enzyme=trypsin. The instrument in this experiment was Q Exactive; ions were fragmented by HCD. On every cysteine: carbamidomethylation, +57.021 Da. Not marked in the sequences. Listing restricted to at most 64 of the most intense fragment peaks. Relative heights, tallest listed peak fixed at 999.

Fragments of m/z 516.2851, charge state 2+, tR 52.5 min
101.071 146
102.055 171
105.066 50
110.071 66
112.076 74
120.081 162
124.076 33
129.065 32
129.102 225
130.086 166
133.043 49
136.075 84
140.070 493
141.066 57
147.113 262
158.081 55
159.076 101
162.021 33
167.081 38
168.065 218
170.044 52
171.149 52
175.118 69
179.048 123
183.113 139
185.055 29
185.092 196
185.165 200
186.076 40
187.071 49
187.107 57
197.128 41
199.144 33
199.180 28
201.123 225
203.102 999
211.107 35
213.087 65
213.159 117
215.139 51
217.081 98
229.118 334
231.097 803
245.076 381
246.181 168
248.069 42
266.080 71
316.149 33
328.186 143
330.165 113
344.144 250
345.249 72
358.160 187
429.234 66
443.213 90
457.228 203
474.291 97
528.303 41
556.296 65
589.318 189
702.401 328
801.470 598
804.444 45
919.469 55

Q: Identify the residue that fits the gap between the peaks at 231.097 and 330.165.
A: Gap 99.068: valine (V), residue mass 99.068.

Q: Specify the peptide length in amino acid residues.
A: Residues: 9.

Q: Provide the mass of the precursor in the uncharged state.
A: 1030.556 Da, calculated as (m/z − 1.00728) × 2.

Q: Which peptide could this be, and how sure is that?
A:
1) TEVIDEVVK 0.99

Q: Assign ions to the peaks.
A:
ion	m/z
imm E	102.055
y1-H2O	129.102
y1-NH3	130.086
y1	147.113
internal VV-CO	171.149
internal VI-CO	185.165
internal VV	199.144
internal EV-CO	201.123
a2	203.102
internal EV-H2O	211.107
b2-H2O	213.087
internal VI	213.159
internal DE-CO	217.081
internal EV	229.118
b2	231.097
internal DE	245.076
y2	246.181
internal VID	328.186
b3	330.165
internal DEV	344.144
y3	345.249
internal IDE	358.160
internal DEVV	443.213
internal EVID	457.228
y4	474.291
y5	589.318
y6	702.401
y7	801.470

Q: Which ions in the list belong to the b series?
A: b2 and b3.